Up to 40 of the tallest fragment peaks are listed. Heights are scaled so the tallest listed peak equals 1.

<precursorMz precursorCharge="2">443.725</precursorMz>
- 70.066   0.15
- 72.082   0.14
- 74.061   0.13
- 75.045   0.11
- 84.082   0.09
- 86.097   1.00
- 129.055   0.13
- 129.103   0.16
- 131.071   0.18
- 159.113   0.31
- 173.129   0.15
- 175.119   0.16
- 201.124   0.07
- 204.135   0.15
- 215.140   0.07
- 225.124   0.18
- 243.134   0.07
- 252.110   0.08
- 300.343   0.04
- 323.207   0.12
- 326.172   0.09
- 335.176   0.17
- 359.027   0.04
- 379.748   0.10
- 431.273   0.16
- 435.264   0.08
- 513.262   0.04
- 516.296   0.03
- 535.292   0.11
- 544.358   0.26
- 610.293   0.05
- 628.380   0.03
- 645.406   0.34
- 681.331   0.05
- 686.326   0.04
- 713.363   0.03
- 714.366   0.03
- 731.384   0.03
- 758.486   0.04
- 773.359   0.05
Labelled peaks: 86.097 (immonium L/I), 173.129 (a2), 175.119 (y1), 201.124 (b2), 686.326 (y5), 773.359 (y6)
Proposed sequence: LSNFYSR
ID confidence: 85%
Mods: none
Intensity explained: 28%
Order not fixed by the main ion series: N3-S6

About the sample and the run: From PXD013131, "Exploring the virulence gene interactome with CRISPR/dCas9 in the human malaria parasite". Sample species: Plasmodium falciparum 3D7. The sample: strain: 3D7. Proteins were cut into peptides with trypsin. Measured on Q Exactive HF-X (HCD).